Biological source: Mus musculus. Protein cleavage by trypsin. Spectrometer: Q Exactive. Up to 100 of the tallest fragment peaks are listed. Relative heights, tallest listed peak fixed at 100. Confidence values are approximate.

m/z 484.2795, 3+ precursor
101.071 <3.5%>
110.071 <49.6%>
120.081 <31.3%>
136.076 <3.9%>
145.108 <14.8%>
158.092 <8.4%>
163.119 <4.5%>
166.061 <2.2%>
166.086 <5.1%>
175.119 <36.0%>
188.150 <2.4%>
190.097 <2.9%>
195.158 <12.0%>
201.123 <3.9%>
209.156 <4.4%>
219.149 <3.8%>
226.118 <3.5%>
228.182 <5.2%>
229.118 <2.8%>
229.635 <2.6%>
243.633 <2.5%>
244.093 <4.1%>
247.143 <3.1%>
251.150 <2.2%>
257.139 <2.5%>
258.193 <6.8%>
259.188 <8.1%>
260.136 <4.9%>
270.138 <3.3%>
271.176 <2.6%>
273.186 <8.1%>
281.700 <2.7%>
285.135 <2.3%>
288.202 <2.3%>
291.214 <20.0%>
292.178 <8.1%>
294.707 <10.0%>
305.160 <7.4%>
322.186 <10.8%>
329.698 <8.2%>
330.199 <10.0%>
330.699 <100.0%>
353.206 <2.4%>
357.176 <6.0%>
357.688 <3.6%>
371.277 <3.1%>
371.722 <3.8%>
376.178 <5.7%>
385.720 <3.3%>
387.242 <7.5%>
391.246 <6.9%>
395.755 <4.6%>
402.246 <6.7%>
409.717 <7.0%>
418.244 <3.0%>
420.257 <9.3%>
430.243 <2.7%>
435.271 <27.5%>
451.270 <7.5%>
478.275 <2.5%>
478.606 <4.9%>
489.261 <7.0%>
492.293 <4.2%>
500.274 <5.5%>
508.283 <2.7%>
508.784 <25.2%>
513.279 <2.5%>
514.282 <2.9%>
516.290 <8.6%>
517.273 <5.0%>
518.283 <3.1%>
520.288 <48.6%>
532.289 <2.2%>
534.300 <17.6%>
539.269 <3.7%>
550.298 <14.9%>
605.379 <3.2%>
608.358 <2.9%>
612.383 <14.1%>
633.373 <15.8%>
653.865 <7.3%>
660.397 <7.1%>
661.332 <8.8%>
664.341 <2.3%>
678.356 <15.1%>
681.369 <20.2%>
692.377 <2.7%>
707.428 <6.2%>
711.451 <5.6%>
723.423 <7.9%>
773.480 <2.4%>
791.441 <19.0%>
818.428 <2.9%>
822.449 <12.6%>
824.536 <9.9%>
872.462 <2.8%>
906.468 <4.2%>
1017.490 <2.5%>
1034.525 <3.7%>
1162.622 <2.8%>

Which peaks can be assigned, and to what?
y1 (175.12) | y2 (322.19) | y3 (435.27) | y4 (550.30) | y5 (678.36) | y6 (791.44) | y7 (906.47) | y8 (1034.53) | b1^2 (209.16) | b2^2 (273.19) | b3 (660.40) | b3^2 (330.70) | b4 (773.48) | b4^2 (387.24) | b5^2 (451.27) | b6^2 (508.78) | y1-NH3 (158.09) | y2-NH3 (305.16) | y3-NH3 (418.24) | y4-H2O (532.29) | y5-NH3 (661.33) | y8-NH3 (1017.49) | b6-NH3^2 (500.27) | prec-H2O^3 (478.28) | prec-NH3^3 (478.61) | int(DL-CO) (201.12) | int(DL) (229.12) | int(QD) (244.09) | int(QDL) (357.18) | imm(Q) (101.07) | imm(F) (120.08) | whole tag (145.11)

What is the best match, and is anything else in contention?
[+144.1021]-K[+144.1021]QDLQDLFR, 99%

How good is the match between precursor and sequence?
Referenced to the computed m/z of 484.2801, the error is -1.2 ppm.